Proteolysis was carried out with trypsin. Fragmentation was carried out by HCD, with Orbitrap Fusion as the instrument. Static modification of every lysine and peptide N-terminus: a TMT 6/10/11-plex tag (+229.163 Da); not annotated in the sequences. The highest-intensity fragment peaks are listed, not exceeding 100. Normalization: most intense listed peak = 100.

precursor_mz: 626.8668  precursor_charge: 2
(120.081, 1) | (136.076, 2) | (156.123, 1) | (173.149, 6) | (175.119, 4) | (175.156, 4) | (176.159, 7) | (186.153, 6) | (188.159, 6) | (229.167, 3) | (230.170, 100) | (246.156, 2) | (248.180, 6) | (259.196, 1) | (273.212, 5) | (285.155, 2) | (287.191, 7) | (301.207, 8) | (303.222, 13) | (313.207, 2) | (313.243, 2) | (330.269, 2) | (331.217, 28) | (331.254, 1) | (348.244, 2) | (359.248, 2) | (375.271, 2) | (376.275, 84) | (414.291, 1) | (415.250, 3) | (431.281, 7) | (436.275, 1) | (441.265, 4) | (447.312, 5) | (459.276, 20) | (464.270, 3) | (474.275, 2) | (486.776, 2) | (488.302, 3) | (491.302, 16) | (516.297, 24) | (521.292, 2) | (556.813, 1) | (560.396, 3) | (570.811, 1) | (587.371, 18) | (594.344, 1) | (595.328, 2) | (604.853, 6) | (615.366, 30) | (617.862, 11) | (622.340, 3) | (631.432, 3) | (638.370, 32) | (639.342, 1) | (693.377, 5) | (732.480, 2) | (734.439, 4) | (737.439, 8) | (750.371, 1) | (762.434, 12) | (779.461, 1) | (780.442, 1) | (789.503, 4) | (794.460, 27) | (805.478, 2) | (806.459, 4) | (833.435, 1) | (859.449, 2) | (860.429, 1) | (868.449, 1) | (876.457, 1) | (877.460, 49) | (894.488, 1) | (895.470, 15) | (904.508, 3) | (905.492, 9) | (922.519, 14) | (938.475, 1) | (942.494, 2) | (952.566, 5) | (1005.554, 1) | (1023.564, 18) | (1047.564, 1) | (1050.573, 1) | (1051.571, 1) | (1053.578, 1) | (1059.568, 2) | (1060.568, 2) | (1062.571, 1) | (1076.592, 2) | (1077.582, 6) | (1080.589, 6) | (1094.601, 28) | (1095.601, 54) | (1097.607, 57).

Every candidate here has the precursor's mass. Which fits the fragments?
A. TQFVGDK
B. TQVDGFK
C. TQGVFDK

Final answer: C, TQGVFDK.

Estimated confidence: 99%
Ion assignments: 376.275 y1, 491.302 y2, 638.370 y3, 737.439 y4, 794.460 y5, 922.519 y6, 331.217 b1, 459.276 b2, 516.297 b3, 615.366 b4, 762.434 b5, 877.460 b6, 359.248 y1-NH3, 474.275 y2-NH3, 904.508 y6-H2O, 905.492 y6-NH3, 441.265 b2-H2O, 859.449 b6-H2O, 860.429 b6-NH3, 303.222 a1, 431.281 a2, 488.302 a3, 587.371 a4, 734.439 a5, 617.862 precursor-H2O 2+, 285.155 QGV internal, 120.081 F immonium, 230.170 intact tag